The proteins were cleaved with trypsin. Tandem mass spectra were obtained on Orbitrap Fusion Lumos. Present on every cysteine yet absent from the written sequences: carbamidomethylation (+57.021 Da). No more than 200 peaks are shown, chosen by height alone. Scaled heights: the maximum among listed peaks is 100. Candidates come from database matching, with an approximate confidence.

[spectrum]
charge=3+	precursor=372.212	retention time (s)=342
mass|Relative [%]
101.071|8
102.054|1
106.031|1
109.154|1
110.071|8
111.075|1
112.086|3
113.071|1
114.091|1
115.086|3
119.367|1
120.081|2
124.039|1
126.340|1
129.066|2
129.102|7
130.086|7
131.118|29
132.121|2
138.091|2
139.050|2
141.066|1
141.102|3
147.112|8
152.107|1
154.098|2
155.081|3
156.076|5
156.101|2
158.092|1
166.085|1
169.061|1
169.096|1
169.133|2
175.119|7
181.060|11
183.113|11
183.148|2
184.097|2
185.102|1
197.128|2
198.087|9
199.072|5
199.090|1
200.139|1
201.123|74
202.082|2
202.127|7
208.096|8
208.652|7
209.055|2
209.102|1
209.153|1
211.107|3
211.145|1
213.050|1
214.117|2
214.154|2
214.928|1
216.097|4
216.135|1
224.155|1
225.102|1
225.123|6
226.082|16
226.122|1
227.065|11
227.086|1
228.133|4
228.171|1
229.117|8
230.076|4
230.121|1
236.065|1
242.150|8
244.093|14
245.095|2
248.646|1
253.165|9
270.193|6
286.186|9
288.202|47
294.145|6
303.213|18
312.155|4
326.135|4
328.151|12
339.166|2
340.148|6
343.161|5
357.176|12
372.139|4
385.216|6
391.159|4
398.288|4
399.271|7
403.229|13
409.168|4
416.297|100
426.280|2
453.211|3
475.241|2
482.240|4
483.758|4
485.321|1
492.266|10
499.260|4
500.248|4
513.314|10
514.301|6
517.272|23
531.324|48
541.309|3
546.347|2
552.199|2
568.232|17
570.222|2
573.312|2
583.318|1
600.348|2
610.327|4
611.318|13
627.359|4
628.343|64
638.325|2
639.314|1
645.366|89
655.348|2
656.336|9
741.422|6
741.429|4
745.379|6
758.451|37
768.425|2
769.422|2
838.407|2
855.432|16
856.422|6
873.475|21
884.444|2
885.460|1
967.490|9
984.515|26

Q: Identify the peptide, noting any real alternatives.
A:
1) LQDLNDLRK | high

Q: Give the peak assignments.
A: y3 = 416.297 | y5 = 645.366 | int DL-CO = 201.123 | y5-NH3 = 628.343 | y4 = 531.324 | y6 = 758.451 | y8-NH3 = 984.515 | y7 = 873.475 | y2 = 303.213 | int QD = 244.093 | b3 = 357.176 | y4-H2O = 513.314 | y8-H2O^2+ = 492.266 | y2-NH3 = 286.186 | b2 = 242.150 | y1 = 147.112 | imm. Q = 101.071 | int DL = 229.117 | y3-NH3 = 399.271 | int DL-CO isotope = 202.127 | y1-NH3 = 130.086 | y1-H2O = 129.102 | y3^2+ = 208.652 | b2-NH3 = 225.123 | b3-NH3 = 340.148 | int LR = 270.193 | int DLR = 385.216 | y4-NH3 = 514.301 | int DLN = 343.161 | int QD-CO = 216.097 | y3-H2O = 398.288 | y5-H2O = 627.359 | int LN = 228.133 | int ND = 230.076 | y6-NH3 = 741.429 | int NDLR = 499.260 | imm. R-NH3 = 112.086 | b3-H2O = 339.166 | int QD isotope = 245.095 | int ND-CO = 202.082 | a2 = 214.154 | y3^2+ isotope = 209.153 | y3-NH3^2+ = 200.139 | int DL isotope = 230.121

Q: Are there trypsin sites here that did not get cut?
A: It contains 1, located after R8.

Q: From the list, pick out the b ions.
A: b2 and b3.